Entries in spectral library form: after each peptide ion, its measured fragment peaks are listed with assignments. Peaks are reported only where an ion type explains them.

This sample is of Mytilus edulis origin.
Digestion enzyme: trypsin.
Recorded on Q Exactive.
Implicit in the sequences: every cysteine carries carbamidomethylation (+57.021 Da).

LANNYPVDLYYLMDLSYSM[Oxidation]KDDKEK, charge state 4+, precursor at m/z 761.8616
[1541.701, 180] y_13-64,[1359.638, 140] y_11,[1246.554, 513] y_10,[1182.567, 627] y_10-64,[1163.574, 306] b_10,[1159.529, 356] y_9,[1146.547, 176] b_10-17,[1000.508, 669] b_9,[996.464, 488] y_8,[983.485, 375] b_9-17,
[941.426, 528] y_15(2+),[932.467, 471] y_8-64,[909.434, 308] y_7,[887.417, 515] b_8,[870.400, 329] b_8-17,[859.890, 768] y_14(2+),[803.859, 807] y_13(2+) iso1,[803.357, 679] y_13(2+),[738.339, 500] y_12(2+) iso1,[737.839, 307] y_12(2+),
[705.838, 336] y_12-64(2+),[680.324, 174] y_11(2+),[673.331, 125] b_6,[634.310, 299] y_5,[623.782, 347] y_10(2+),[588.303, 125] PVDLY internal,[576.278, 999] b_5,[559.250, 430] b_5-17,[548.279, 300] a_5,[519.276, 167] y_4,
[413.211, 143] b_4,[360.157, 480] LMD internal,[327.132, 275] YY internal,[312.154, 815] PVD internal,[299.138, 573] YY-28 internal,[277.154, 413] LY internal,[276.155, 121] y_2,[258.143, 333] y_2-18,[249.159, 804] LY-28 internal,[247.075, 263] MD internal
Assignment confidence: 0.99

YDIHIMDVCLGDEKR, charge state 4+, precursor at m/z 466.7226
[1222.540, 29] y_10,[976.476, 39] y_8,[888.388, 130] b_7,[877.416, 268] y_7,[717.385, 492] y_6,[642.318, 42] b_5,[604.302, 999] y_5,[587.281, 40] y_5-17,[547.281, 104] y_4,[529.242, 93] b_4,
[501.243, 84] a_4,[497.213, 153] HIMD internal,[479.260, 151] DIHI internal,[439.213, 29] y_7(2+),[432.256, 247] y_3,[366.175, 305] DIH internal,[364.233, 47] IHI internal,[303.212, 223] y_2,[274.120, 31] CL internal,[251.148, 170] IH internal,
[251.101, 32] a_2,[247.073, 36] MD internal,[246.126, 140] CL-28 internal,[229.117, 42] DI internal,[223.154, 133] IH-28 internal,[207.626, 51] y_3-18(2+),[201.122, 423] DI-28 internal,[175.118, 250] y_1,[136.075, 877] immonium Y,[133.043, 226] immonium C(cam)
Assignment confidence: 0.99

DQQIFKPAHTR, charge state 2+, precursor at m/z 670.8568
[1097.608, 232] y_9,[969.553, 456] y_8,[856.477, 872] y_7,[709.403, 335] y_6,[604.833, 55] y_10-17(2+),[581.313, 999] y_5,[564.290, 93] y_5-17,[540.802, 156] y_9-17(2+),[485.237, 73] b_4,[372.149, 621] b_3,
[355.125, 87] b_3-17,[354.138, 65] b_3-18,[276.166, 92] y_2,[244.092, 430] b_2,[242.150, 59] QI internal,[226.081, 69] b_2-18,[216.098, 52] a_2,[175.118, 235] y_1,[120.080, 77] immonium F,[101.071, 279] immonium Q
Assignment confidence: 0.99